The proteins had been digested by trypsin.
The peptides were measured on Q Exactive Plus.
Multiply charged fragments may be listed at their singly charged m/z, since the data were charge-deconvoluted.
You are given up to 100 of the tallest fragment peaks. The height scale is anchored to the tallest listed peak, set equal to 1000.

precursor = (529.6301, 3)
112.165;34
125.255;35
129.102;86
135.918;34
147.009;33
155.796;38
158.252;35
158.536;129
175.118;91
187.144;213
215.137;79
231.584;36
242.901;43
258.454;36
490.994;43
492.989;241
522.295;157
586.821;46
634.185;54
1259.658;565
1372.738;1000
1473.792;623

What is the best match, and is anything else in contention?
LTISEGRYHQVKR (confidence 99%)

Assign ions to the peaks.
1372.738 [y11+] | 1473.792 [y12+] | 1259.658 [y10+] | 187.144 [a2+] | 522.295 [y8++] | 175.118 [y1+] | 215.137 [b2+] | 586.821 [y9++]

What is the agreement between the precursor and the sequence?
The calculated m/z is 529.6302, so the error is -0.3 ppm.